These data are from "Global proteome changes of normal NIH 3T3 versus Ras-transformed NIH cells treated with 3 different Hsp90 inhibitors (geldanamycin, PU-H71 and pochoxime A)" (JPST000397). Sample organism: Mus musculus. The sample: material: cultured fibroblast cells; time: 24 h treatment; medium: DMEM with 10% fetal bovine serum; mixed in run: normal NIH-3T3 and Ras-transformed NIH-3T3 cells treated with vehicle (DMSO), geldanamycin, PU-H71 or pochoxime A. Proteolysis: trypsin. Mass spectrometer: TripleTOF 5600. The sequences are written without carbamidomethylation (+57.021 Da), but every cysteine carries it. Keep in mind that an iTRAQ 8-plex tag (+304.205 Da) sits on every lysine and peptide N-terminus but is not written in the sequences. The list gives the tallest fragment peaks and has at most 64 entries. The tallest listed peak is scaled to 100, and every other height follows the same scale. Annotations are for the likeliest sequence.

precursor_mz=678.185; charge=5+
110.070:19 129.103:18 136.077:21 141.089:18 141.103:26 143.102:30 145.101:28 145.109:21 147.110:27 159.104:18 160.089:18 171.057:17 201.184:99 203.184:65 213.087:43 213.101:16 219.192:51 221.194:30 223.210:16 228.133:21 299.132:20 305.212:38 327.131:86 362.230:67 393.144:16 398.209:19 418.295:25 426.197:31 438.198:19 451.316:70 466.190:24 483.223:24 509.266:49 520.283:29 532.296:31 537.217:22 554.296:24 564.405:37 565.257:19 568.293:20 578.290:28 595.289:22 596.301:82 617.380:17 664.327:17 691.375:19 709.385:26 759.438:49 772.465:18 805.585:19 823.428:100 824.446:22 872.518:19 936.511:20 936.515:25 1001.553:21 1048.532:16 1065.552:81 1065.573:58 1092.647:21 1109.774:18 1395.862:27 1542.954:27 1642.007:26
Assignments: 451.316 is y1; 564.405 is y2; 1109.774 is y4; 1395.862 is y7; 1542.954 is y8; 1642.007 is y9; 362.230 is b1; 509.266 is b2; 596.301 is b3; 709.385 is b4; 823.428 is b5; 936.511 is b6; 1065.552 is b7; 578.290 is b3-H2O; 691.375 is b4-H2O; 872.518 is b6-CH4SO; 1001.553 is b7-CH4SO; 1048.532 is b7-NH3; 327.131 is internal PDN; 426.197 is internal PDNV; 305.212 is cleaved tag
Peptide: GM(+15.99)SLNLEPDNVGVVVFGNDKLIK (confident, 99%)
PTMs: oxidation on M2
Matched intensity: 43%
Bonds covered: 13 of 22
Source protein: ATP synthase F(1) complex subunit alpha, mitochondrial (Atp5f1a, Q03265)
Protein positions: 104-126
Measured neutral mass: 3385.889 Da
Residues the ladder does not order: P8-V14, G17-D19, K20-L21